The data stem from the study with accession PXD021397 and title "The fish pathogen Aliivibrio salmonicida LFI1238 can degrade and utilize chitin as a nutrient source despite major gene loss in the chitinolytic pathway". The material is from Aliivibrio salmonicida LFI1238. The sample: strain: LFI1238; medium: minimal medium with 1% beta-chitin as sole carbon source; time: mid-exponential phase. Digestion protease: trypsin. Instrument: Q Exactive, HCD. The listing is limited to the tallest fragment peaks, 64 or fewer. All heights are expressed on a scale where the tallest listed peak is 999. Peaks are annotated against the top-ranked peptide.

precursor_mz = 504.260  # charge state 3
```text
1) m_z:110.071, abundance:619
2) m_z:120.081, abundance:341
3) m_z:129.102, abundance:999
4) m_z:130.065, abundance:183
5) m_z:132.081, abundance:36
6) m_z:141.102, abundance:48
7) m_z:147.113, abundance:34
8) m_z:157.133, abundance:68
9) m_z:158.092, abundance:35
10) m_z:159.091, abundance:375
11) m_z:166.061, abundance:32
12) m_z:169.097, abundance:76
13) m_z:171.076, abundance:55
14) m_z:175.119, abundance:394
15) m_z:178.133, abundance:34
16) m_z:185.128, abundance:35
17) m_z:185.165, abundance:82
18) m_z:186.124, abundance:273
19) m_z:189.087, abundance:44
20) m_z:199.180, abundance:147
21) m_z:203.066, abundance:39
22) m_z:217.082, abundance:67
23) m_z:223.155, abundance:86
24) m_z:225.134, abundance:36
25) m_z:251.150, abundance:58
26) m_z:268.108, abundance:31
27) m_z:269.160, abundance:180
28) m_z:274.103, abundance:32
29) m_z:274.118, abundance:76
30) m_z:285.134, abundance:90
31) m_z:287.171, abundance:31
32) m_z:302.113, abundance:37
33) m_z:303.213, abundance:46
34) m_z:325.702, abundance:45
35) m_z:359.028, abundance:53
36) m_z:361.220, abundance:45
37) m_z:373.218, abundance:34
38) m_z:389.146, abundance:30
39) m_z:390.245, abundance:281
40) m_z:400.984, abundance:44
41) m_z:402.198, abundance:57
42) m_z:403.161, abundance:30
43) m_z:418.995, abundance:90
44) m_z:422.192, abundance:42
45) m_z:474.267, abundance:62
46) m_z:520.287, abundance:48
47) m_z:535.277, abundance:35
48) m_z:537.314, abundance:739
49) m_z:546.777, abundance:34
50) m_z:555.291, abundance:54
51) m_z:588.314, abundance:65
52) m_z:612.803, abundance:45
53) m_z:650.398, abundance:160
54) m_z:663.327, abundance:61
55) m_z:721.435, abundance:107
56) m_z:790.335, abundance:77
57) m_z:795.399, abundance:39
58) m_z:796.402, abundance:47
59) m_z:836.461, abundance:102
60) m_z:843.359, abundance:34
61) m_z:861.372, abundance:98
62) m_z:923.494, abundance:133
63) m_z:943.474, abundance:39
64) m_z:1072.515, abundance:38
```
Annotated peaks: y1 175.119 | y2 303.213 | y3 390.245 | y4 537.314 | y4^2+ 269.160 | y5 650.398 | y5^2+ 325.702 | y6 721.435 | y6^2+ 361.220 | y7 836.461 | y8 923.494 | y9^2+ 555.291 | y10^2+ 612.803 | y11^2+ 663.327 | b2 186.124 | b3 287.171 | b4 402.198 | b7 790.335 | b8 861.372 | y1-17 158.092 | y3-17 373.218 | y4-17 520.287 | y9-17^2+ 546.777 | b2-17 169.097 | b8-18 843.359 | int. AI-28 157.133 | int. AI 185.128 | int. TD-28 189.087 | int. SD 203.066 | int. TD 217.082 | int. SDA 274.103 | int. WS 274.118 | int. DW 302.113 | int. DWS 389.146 | int. TDW 403.161 | F immonium 120.081 | W immonium 159.091
Top hit: GKTDWSDAIFSKR - firm
PTMs: none
Elemental formula: C67H103N19O21
Calculated monoisotopic mass: 1509.7576 Da
Intensity explained: 58%
From protein: Cytochrome c (VSAL_II0462, B6ER86)
Protein positions: 58-70
Species: Aliivibrio salmonicida
Observed mass: 1509.758 Da